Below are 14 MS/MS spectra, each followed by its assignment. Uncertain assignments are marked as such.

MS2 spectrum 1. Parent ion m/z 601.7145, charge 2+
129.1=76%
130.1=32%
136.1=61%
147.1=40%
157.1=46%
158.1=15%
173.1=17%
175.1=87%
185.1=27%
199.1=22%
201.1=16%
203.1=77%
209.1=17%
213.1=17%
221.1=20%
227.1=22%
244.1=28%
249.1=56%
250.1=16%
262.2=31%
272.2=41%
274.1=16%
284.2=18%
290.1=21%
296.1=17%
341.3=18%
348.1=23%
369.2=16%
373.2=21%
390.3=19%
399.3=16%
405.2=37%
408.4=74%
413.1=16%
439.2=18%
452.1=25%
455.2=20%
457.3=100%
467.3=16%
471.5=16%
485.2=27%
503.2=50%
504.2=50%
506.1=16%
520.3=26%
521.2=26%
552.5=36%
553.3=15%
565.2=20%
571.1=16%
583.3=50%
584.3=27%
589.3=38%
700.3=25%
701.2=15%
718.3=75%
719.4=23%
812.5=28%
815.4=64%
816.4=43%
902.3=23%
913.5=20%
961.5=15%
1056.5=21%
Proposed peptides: {"SDSPES[Phospho]DTER": "98%"}
PTMs: phosphorylation on S6 | Bonds covered: 4 of 9 | Residues whose order the peaks leave open: S1-D2, P4-S6, T8-R10
Identified fragments:
405.2  y3 +TER
520.3  y4 +D
913.5  y7 +PES[Phospho]
457.3  y7²⁺
203.1  b2 +SD
290.1  b3 +S
157.1  y1-H2O
589.3  y5-H3PO4
718.3  y6-H3PO4
815.4  y7-H3PO4
902.3  y8-H3PO4
185.1  b2-H2O
272.2  b3-H2O
369.2  b4-H2O
700.3  b7-H3PO4
262.2  a3
175.1  y1 or a2
552.5  precursor-H3PO4²⁺
719.4  y6-H3PO4+i

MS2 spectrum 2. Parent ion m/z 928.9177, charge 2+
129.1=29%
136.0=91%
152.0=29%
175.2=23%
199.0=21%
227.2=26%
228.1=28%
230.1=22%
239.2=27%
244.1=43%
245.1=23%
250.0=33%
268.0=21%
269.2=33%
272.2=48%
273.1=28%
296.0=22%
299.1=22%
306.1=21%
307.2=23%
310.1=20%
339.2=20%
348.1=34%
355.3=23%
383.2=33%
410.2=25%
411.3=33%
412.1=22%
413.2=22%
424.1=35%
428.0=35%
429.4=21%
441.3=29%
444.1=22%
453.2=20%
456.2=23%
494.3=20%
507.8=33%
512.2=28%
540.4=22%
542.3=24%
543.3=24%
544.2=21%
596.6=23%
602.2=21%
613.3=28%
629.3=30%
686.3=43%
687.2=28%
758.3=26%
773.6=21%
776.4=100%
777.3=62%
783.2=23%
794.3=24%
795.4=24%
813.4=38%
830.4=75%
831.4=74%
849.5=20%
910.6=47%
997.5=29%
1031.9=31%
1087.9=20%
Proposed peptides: unassigned

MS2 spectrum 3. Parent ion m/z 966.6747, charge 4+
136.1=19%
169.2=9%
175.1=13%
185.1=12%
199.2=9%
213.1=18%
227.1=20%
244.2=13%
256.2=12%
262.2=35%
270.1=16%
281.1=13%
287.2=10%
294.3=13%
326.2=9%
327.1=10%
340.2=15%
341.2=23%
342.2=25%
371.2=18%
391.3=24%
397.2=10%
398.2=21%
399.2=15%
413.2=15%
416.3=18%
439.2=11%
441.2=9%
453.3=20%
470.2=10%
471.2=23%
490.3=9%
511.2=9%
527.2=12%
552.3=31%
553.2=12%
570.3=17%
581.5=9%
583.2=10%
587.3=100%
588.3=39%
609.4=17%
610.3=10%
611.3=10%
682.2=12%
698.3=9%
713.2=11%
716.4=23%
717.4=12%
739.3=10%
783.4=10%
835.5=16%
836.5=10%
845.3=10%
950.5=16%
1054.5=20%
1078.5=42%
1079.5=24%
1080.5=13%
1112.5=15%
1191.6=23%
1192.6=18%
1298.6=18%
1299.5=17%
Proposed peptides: no reliable match

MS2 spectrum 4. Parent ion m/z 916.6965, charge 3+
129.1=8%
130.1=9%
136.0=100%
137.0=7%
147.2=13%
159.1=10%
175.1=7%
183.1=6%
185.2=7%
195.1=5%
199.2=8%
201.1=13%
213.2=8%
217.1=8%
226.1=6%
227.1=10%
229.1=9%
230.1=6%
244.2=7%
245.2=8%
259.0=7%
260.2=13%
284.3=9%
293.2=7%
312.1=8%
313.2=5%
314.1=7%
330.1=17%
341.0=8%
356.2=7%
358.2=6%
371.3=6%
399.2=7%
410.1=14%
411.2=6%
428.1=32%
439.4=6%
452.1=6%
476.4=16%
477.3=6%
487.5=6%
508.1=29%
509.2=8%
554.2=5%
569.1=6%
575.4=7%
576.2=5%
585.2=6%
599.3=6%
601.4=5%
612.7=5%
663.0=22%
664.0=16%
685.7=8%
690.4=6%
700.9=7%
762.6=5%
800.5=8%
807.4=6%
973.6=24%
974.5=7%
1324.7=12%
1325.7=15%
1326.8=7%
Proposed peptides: none found

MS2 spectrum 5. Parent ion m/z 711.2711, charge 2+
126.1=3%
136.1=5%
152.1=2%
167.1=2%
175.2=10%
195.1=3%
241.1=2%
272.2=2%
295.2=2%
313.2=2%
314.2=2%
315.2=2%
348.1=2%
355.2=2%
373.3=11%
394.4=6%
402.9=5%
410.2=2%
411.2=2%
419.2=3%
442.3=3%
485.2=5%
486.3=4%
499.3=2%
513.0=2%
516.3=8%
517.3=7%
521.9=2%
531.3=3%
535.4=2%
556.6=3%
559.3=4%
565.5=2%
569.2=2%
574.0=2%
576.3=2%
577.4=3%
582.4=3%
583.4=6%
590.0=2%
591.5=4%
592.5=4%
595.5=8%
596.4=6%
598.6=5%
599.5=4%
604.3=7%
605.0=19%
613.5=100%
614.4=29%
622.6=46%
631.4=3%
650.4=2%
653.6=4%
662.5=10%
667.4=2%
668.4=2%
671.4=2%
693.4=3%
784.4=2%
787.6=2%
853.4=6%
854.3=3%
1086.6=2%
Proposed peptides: no peptide assigned

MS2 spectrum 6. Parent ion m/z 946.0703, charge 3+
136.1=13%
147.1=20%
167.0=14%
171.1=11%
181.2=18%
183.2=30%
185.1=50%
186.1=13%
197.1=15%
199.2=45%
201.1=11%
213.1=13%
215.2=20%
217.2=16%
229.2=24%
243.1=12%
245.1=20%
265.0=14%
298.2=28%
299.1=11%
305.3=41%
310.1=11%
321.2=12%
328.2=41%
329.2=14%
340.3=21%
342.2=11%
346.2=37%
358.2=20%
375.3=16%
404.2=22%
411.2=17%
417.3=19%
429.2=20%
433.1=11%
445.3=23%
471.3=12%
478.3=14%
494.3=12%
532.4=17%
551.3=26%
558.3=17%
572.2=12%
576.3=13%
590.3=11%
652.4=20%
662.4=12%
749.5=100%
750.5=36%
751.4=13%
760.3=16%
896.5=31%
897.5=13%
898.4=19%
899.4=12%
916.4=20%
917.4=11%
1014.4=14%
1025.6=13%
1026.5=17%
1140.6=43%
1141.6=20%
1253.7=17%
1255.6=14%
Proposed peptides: no confident match

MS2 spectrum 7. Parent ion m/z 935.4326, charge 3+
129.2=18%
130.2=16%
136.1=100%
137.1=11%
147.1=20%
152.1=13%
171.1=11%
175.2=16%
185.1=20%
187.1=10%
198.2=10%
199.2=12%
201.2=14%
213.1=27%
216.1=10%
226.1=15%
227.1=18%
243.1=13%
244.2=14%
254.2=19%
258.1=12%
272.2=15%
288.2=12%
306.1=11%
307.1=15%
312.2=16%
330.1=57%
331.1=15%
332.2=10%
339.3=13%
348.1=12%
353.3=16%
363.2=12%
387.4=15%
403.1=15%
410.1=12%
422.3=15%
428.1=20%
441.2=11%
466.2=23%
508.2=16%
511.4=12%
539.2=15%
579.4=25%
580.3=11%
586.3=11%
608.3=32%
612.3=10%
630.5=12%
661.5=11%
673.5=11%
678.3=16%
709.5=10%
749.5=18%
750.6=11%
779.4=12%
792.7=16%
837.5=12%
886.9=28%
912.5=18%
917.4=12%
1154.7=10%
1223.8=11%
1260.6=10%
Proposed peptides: {"RPVSVS[Phospho]PSSSQEISENQYAVICSEK": "70%", "RPVSVSPS[Phospho]SSQEISENQYAVICSEK": "10%", "RPVSVSPSS[Phospho]SQEISENQYAVICSEK": "10%", "RPVSVSPSSS[Phospho]QEISENQYAVICSEK": "10%"}
Identified fragments for the first candidate:
147.1  y1 +K
363.2  y3 +SE
466.2  y4 +C
579.4  y5 +I
749.5  y7 +AV
912.5  y8 +Y
1154.7  y10 +NQ
254.2  b2 +RP
353.3  b3 +V
661.5  b12²⁺
422.3  b4-H2O
608.3  b6-H3PO4
612.3  b12-H3PO4²⁺
226.1  a2
678.3  y6 or a6
136.1  imm Y
580.3  y5+i
750.6  y7+i

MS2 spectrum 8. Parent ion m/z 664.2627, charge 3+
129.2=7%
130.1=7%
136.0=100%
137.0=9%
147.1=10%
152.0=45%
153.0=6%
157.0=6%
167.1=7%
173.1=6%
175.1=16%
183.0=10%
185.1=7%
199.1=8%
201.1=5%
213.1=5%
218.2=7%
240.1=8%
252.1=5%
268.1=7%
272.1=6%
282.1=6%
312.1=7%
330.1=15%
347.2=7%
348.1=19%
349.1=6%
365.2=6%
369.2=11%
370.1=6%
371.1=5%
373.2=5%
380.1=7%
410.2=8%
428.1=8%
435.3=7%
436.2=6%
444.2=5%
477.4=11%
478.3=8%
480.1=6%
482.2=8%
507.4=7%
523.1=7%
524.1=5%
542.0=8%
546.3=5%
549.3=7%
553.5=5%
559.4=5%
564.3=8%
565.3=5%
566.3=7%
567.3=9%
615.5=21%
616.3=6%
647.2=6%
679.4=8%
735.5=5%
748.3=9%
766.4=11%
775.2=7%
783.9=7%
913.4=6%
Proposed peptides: unassigned

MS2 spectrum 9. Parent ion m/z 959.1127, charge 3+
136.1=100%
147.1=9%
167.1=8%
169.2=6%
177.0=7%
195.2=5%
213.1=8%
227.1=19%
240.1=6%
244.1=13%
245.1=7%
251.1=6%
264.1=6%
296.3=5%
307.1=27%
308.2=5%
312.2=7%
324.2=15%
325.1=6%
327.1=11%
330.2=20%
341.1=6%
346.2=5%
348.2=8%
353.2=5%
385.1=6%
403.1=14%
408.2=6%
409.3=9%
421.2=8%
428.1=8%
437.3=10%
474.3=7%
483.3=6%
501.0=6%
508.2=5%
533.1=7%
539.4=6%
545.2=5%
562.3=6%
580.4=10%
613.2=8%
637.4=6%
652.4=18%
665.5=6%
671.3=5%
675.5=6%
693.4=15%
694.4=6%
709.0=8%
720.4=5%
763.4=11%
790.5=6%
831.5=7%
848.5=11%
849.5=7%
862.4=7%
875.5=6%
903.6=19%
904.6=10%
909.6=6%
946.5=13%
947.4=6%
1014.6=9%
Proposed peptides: no confident match

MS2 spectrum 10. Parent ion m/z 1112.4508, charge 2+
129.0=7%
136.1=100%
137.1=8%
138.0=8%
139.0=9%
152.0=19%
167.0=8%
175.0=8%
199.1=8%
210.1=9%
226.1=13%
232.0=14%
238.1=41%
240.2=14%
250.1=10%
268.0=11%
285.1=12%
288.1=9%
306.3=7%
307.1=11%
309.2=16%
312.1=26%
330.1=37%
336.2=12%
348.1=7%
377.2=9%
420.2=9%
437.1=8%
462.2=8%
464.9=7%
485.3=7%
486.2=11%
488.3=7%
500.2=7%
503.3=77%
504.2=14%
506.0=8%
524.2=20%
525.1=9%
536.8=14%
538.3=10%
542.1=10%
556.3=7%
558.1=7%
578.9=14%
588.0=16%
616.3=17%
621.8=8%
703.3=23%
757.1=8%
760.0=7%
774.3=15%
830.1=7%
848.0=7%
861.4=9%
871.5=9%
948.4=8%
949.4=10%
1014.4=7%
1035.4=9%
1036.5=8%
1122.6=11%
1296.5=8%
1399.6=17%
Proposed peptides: no peptide assigned

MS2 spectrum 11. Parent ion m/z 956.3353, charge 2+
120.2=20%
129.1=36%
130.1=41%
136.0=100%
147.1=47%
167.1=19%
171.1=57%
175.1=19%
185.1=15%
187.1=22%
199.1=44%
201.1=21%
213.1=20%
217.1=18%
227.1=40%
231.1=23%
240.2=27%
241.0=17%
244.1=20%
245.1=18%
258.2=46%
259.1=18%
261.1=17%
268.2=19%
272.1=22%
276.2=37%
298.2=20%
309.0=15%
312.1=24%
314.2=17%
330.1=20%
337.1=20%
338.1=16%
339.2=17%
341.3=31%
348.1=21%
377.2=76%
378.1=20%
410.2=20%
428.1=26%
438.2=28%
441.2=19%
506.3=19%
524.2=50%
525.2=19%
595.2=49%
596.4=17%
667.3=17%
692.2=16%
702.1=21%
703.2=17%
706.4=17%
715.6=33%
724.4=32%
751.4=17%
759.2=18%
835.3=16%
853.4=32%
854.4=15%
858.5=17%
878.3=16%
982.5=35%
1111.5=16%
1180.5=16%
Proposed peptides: {"VVS[Phospho]S[Phospho]TS[Phospho]EEEEAFTEK": "45%", "VVS[Phospho]S[Phospho]T[Phospho]SEEEEAFTEK": "25%", "VVS[Phospho]ST[Phospho]S[Phospho]EEEEAFTEK": "25%"}
Identified fragments for the first candidate:
147.1  y1 +K
276.2  y2 +E
377.2  y3 +T
524.2  y4 +F
595.2  y5 +A
724.4  y6 +E
853.4  y7 +E
982.5  y8 +E
1111.5  y9 +E
199.1  b2 +VV
129.1  y1-H2O
130.1  y1-NH3
258.2  y2-H2O
1180.5  y10-H3PO4
268.2  b3-H3PO4
348.1  b3-H2O
171.1  a2
120.2  imm F
378.1  y3+i
525.2  y4+i
596.4  y5+i
854.4  y7+i

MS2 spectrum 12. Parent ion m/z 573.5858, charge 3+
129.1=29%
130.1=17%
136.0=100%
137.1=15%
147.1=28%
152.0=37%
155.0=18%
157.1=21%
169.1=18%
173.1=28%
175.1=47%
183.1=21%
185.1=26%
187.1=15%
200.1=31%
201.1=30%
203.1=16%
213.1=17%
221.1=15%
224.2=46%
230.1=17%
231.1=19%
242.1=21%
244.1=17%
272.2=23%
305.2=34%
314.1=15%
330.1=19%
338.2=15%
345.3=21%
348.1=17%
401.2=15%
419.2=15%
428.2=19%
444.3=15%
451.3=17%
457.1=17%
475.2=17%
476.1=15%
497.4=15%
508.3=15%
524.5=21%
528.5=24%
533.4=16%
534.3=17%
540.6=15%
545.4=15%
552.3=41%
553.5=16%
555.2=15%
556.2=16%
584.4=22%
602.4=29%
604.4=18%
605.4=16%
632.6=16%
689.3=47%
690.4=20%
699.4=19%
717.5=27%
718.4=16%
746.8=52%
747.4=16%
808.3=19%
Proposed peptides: {"SPGT[Phospho]ETETFHTIYR": "45%", "SPGTETET[Phospho]FHTIYR": "25%", "S[Phospho]PGTETETFHTIYR": "15%", "SPGTET[Phospho]ETFHTIYR": "15%"}
Identified fragments for the first candidate:
175.1  y1 +R
338.2  y2 +Y
451.3  y3 +I
552.3  y4 +T
689.3  y5 +H
185.1  b2 +SP
242.1  b3 +G
224.2  b3-H2O
555.2  b6-H3PO4
157.1  a2 or y1-H2O
584.4  y9²⁺ or b10²⁺
136.0  imm Y
690.4  y5+i

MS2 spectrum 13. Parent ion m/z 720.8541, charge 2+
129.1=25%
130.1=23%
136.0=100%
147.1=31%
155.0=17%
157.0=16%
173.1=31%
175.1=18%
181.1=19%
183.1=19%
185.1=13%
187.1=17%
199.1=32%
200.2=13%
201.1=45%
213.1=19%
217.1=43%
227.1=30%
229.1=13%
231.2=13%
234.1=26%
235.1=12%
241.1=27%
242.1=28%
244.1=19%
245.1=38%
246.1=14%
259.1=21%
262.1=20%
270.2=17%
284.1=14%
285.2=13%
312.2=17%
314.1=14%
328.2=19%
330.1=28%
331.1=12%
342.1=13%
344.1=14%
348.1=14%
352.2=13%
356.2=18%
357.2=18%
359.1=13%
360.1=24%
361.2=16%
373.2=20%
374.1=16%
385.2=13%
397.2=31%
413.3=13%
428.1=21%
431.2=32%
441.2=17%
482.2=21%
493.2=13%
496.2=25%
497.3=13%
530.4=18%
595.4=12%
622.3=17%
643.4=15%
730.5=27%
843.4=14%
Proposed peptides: {"SS[Phospho]LDDLSIVGQVK": "60%", "S[Phospho]SLDDLSIVGQVK": "35%"}
Identified fragments for the first candidate:
147.1  y1 +K
431.2  y4 +GQV
530.4  y5 +V
643.4  y6 +I
730.5  y7 +S
843.4  y8 +L
129.1  y1-H2O
229.1  y2-NH3
356.2  y3-H2O
157.0  b2-H3PO4
270.2  b3-H3PO4
385.2  b4-H3PO4
227.1  a2
413.3  y4-H2O or y8-H2O²⁺

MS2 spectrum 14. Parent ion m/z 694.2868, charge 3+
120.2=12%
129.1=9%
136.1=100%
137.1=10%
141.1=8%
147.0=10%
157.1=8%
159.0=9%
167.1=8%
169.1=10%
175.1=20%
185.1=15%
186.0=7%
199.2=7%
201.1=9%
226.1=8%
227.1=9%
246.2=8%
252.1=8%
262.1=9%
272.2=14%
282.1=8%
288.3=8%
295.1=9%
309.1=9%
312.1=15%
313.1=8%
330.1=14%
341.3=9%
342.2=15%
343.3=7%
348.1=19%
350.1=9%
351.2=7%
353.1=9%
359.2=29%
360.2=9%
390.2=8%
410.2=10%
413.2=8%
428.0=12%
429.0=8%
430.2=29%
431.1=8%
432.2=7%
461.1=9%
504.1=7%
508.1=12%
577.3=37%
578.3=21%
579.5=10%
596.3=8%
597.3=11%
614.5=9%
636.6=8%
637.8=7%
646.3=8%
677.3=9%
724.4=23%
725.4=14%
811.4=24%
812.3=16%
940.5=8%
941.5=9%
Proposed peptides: {"TT[Phospho]PAPS[Phospho]PGSANESFFAPSR": "70%", "TT[Phospho]PAPSPGS[Phospho]ANESFFAPSR": "10%", "T[Phospho]TPAPS[Phospho]PGSANESFFAPSR": "10%", "TTPAPS[Phospho]PGS[Phospho]ANESFFAPSR": "5%"}
Identified fragments for the first candidate:
175.1  y1 +R
262.1  y2 +S
359.2  y3 +P
430.2  y4 +A
577.3  y5 +F
724.4  y6 +F
811.4  y7 +S
940.5  y8 +E
157.1  y1-H2O
342.2  y3-NH3
413.2  y4-NH3
941.5  y18-H3PO4²⁺
185.1  b2-H3PO4
282.1  b3-H3PO4
353.1  b4-H3PO4
360.2  y3+i
431.1  y4+i
725.4  y6+i

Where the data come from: Sample from Mus musculus. The data come from Orbitrap Fusion Lumos. MS2 resolution: low (0.5 m/z tolerance).